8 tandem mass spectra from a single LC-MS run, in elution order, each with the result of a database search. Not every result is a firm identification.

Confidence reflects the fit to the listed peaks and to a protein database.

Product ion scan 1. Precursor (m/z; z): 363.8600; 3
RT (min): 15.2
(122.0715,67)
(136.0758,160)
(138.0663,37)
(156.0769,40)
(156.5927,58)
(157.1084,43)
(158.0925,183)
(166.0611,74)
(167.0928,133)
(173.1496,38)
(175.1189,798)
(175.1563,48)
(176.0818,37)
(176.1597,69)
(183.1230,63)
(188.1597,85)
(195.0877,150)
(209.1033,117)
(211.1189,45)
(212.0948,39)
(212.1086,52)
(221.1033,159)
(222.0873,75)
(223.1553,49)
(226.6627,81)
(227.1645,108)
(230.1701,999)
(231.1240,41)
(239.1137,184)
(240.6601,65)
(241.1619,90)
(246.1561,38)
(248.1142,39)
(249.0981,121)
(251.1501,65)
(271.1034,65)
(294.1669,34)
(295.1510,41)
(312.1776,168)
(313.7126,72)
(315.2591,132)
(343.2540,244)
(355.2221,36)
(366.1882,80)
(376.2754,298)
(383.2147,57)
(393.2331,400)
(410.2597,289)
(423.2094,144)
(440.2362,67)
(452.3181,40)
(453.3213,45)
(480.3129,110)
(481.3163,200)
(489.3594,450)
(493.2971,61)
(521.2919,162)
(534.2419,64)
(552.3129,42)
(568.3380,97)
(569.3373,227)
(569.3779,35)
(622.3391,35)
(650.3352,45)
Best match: unidentified

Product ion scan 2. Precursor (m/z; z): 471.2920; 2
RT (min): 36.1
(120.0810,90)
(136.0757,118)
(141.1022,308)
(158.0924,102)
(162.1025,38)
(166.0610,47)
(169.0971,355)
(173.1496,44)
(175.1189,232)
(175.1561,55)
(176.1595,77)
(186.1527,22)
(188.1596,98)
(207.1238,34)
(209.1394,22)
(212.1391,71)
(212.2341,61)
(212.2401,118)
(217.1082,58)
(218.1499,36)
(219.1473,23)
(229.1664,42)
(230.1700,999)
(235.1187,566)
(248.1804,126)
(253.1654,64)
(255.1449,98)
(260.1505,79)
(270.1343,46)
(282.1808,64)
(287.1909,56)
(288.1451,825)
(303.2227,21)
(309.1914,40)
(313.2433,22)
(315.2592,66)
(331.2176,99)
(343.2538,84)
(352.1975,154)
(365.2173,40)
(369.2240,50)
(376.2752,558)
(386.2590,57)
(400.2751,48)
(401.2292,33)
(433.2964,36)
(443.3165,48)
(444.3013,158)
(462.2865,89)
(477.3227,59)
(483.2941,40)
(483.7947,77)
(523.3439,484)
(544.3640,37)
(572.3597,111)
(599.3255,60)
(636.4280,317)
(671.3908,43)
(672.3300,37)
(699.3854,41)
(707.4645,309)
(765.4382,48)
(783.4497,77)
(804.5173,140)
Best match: not identified

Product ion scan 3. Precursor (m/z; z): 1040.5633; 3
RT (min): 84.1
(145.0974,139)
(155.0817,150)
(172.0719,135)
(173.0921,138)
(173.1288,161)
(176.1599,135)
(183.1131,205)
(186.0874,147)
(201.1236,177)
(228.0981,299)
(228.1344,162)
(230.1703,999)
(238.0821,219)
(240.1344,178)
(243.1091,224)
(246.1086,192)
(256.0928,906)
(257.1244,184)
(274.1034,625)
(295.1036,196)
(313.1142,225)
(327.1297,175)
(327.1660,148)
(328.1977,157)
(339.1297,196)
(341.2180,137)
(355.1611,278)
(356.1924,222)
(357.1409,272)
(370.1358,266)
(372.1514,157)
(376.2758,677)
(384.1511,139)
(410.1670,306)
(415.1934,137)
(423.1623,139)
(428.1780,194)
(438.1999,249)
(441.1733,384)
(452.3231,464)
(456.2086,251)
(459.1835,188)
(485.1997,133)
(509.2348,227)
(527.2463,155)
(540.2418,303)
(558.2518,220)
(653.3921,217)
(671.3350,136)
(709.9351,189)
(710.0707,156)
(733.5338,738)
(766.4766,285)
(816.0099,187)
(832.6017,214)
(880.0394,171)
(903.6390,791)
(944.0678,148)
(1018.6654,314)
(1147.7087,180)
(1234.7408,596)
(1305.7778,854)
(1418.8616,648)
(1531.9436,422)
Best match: unknown

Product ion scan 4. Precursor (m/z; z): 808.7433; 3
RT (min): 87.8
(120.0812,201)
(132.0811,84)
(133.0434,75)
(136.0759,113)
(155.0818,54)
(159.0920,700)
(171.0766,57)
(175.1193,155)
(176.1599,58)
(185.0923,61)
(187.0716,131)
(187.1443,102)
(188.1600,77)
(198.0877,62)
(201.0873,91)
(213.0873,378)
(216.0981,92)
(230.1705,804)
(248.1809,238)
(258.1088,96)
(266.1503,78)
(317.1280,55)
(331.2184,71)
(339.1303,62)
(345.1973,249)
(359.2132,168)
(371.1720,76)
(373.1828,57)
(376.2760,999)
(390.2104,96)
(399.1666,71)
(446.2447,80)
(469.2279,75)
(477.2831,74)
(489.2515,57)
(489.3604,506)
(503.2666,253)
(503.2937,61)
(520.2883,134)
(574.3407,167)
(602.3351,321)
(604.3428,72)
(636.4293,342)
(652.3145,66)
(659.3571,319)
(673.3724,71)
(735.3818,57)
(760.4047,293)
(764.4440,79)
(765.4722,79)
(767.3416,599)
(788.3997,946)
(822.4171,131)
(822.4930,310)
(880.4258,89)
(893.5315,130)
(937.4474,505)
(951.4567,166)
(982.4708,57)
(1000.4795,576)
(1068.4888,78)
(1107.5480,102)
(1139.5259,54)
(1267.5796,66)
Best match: no peptide assigned

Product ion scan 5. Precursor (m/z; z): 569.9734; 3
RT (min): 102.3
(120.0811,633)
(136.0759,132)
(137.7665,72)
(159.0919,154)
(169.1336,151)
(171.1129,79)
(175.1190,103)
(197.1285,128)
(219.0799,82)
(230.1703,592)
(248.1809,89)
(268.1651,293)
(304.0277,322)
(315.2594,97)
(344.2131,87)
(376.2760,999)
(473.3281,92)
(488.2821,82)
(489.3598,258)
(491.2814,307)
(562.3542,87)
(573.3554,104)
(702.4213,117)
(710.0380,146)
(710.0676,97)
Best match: not identified

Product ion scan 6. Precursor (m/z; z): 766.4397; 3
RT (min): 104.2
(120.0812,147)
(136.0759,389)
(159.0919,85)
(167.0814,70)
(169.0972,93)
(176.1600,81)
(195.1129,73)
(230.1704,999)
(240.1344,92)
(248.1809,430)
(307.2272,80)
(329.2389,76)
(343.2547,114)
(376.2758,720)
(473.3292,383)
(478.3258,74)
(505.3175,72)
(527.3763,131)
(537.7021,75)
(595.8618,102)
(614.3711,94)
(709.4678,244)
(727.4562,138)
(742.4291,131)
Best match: no peptide assigned

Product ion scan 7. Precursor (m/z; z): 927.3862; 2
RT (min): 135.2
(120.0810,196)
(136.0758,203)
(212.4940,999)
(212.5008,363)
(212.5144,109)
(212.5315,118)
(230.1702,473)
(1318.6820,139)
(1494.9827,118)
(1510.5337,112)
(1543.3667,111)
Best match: no reliable match

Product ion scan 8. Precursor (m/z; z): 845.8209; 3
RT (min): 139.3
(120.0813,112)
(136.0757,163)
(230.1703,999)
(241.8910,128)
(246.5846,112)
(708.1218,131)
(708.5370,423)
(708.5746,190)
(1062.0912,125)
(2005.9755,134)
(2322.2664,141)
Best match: no confident match

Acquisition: Sample origin: Mus musculus. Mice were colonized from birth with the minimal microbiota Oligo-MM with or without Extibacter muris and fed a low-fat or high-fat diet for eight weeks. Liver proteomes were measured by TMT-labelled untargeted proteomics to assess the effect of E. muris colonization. Sample details: material: liver. Proteolysis: trypsin. The instrument in this experiment was Q Exactive HF.